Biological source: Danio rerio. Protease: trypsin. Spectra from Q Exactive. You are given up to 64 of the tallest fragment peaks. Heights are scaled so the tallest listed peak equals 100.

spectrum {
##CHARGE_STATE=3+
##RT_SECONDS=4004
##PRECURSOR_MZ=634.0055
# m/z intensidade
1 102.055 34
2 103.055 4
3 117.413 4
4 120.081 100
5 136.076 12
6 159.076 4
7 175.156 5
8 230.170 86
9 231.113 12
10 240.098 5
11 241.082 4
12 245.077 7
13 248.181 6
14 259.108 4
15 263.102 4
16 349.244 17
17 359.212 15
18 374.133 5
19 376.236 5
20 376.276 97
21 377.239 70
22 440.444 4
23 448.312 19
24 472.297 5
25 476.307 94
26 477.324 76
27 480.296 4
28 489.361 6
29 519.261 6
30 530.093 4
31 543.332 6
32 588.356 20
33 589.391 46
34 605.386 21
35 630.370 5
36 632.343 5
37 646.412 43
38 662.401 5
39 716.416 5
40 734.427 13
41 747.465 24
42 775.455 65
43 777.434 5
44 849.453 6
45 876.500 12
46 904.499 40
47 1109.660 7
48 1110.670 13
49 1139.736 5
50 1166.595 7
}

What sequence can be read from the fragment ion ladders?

The neutral mass of the precursor (m/z 634.0055, 3+) is 1898.995 Da.

For the y series, read from the C-terminus and start from water plus a proton (19.018):
y1 376.276: +357.258 = K(+229.16)
y2 477.324: +101.048 = T
y3 605.386: +128.062 = Q
y4 734.427: +129.041 = E
y5 849.453: +115.026 = D
How far from the last y ion to MH+? 1050.55 = a gap, left open

b series from the N-terminal end, starting value H+ (1.007):
b1 377.239: +376.232 = F with the terminal +229.16
b2 476.307: +99.068 = V
b3 589.391: +113.084 = L/I
b4 646.412: +57.021 = G
b5 775.455: +129.043 = E
b6 904.499: +129.044 = E
b8 1166.595: +262.096 = a gap (could be D + F, or M + M, in either order)

Across the two ladders, b 904.499 to the complement of y 849.453: 147.06 = F

Answer: the peptide is [TMT6plex]-FVIGEEFDEQTK[TMT6plex], with calculated mass 1899.003 Da. Caveat: nothing in these steps tells L from I.

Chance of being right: 99%
Assignments:
imm E	102.055
imm F	120.081
cleaved tag	230.170
DE internal	245.077
FD internal	263.102
a1	349.244
y1	376.276
b1	377.239
a2	448.312
b2	476.307
y2	477.324
y3-NH3	588.356
b3	589.391
y3	605.386
b4	646.412
y4-H2O	716.416
y4	734.427
a5	747.465
b5	775.455
y5	849.453
a6	876.500
b6	904.499
b8	1166.595